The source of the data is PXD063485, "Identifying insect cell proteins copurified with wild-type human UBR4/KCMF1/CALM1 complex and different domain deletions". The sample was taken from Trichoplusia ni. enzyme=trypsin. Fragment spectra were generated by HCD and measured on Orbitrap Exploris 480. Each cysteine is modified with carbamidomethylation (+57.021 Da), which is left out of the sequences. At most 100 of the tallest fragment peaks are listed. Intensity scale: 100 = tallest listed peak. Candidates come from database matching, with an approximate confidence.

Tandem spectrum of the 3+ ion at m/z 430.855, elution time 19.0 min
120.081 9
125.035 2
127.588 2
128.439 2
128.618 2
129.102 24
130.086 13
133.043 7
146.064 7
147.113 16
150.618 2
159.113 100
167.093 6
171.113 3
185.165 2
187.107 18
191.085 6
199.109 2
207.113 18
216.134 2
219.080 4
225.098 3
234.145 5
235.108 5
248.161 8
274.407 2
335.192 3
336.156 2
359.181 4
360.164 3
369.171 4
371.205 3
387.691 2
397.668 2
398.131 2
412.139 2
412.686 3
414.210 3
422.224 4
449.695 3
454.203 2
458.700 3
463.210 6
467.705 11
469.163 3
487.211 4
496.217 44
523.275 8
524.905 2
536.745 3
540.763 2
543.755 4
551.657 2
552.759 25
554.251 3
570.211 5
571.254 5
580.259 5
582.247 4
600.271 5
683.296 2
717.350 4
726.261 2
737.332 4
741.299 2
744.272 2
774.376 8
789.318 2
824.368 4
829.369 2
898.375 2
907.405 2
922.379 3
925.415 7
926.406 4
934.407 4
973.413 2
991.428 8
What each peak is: immonium F (120.08) | y1-H2O (129.10) | y1-NH3 (130.09) | y1 (147.11) | a2 (191.09) | y2-H2O (216.13) | b2 (219.08) | y2 (234.15) | y4-NH3++ (235.11) | internal SFT (336.16) | y6-H2O++ (360.16) | y6++ (369.17) | y3 (371.21) | y7++ (412.69) | y8-H2O++ (454.20) | y8++ (463.21) | y9++ (536.75) | y10-H2O++ (571.25) | y10++ (580.26) | y5 (600.27) | y6 (737.33) | y7 (824.37) | y8-H2O (907.41) | y8 (925.42)
ID: MSFTSHNDHSK [99%]
Modifications: none; Molecular formula: C53H79N17O19S; Theoretical neutral mass: 1289.5459 Da; Bonds covered: 9 of 10; Protein match: Uncharacterized protein LOC113496237 (LOC113496237, A0A7E5VS76); Position in protein: 351-361